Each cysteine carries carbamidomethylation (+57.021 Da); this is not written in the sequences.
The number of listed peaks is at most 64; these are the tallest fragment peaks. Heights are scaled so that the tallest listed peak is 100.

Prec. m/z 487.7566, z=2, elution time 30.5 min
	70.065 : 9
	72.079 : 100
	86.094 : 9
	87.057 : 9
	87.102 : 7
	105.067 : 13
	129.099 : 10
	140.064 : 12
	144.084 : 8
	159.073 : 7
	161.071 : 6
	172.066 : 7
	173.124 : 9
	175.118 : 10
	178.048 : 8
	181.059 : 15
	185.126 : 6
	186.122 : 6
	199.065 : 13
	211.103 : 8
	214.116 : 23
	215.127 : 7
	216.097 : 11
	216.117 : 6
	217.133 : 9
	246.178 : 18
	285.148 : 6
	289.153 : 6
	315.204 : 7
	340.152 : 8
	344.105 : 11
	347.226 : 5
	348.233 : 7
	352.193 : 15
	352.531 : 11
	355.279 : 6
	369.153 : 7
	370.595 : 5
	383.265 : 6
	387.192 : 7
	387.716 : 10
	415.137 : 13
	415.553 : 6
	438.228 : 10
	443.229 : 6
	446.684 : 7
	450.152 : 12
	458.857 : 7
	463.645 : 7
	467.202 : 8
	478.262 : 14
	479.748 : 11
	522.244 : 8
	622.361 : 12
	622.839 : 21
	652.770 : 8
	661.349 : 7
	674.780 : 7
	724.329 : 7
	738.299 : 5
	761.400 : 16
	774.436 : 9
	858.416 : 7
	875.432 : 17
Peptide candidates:
#1 VNADDIISK (80%)
Assignments:
347.226 → y3+
761.400 → y7+
875.432 → y8+
438.228 → y8++
214.116 → b2+
285.148 → b3+
858.416 → y8-NH3+
186.122 → a2+
72.079 → Imm-V
86.094 → Imm-L/I

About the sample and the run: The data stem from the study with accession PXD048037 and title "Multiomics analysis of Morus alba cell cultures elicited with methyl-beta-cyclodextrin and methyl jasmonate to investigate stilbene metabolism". The sample under study is from Morus alba. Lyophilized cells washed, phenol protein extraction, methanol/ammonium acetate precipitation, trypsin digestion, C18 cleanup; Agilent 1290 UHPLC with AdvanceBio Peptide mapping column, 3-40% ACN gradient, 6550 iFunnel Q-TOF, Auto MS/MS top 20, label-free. Conditions of this sample: material: suspension culture cells; extract: total protein, phenol extraction, tryptic digest. Proteins were digested with trypsin. Run on 6550 iFunnel Q-TOF LC/MS, fragmented with CID.